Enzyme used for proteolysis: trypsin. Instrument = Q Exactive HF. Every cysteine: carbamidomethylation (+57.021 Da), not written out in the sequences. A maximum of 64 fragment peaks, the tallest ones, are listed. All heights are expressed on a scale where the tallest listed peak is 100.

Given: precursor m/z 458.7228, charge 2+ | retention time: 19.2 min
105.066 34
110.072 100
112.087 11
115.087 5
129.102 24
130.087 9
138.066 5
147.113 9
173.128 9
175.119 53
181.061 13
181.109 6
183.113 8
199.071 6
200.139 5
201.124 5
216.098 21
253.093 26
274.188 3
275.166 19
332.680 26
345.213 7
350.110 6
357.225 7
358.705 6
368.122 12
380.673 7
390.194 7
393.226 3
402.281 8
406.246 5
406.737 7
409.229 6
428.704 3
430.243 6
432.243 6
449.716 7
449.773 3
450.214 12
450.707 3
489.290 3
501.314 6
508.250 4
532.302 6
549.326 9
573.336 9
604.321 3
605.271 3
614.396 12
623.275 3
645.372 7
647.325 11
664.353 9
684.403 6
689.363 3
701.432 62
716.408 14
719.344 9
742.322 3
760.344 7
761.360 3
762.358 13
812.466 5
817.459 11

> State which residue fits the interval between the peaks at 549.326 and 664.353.
Gap: 115.027 | Match: aspartate (D) | Residue mass: 115.027

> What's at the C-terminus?
Arginine, symbol R.

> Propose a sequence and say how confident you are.
#1 HDDFARR [0.95]

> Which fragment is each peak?
110.07 (immonium H) | 112.09 (immonium R-NH3) | 175.12 (y1) | 253.09 (b2) | 275.17 (y4++) | 332.68 (y5++) | 350.11 (b3-H2O) | 368.12 (b3) | 390.19 (y6++) | 449.72 (precursor-H2O++) | 450.21 (precursor-NH3++) | 532.30 (y4-NH3) | 549.33 (y4) | 647.33 (y5-NH3) | 664.35 (y5) | 742.32 (b6) | 762.36 (y6-NH3)

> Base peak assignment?
You are looking at immonium H at m/z 110.072, which corresponds to the immonium ion of histidine.